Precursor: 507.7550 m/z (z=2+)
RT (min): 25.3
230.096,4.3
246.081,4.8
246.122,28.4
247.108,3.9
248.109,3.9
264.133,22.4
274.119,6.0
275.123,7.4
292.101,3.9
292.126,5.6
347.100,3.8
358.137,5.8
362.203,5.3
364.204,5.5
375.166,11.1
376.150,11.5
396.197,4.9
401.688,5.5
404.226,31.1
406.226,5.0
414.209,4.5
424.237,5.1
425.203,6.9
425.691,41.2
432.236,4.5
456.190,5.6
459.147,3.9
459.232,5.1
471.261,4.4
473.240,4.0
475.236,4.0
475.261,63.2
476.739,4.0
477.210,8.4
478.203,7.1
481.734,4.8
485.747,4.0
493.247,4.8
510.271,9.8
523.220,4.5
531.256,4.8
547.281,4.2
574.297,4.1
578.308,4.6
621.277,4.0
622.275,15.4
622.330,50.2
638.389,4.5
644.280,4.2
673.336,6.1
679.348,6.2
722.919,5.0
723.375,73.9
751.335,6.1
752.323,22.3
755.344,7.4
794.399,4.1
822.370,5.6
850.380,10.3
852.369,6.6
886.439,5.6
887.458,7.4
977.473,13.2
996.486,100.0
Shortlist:
1. QYTFATGAR, probability 0.99
Modifications: none | Formula: C45H67N13O14 | Precursor mass error: +2.4 ppm | Matched intensity: 42% | Backbone bonds with an ion: 5 of 8 | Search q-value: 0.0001
Ions assigned: {"a2": 264.133, "b2-H2O": 274.119, "b2": 292.126, "b3-H2O": 375.166, "b3-NH3": 376.150, "y4": 404.226, "y5": 475.261, "b4-NH3": 523.220, "y6": 622.330, "y7": 723.375, "b7-H2O": 751.335, "b7-NH3": 752.323, "b8-H2O": 822.370, "y8": 886.439}

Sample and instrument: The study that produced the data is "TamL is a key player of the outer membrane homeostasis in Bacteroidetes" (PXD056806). Species sampled: Flavobacterium johnsoniae. Experimental condition: medium: CYE medium. The digestion used trypsin. Spectra from timsTOF Pro.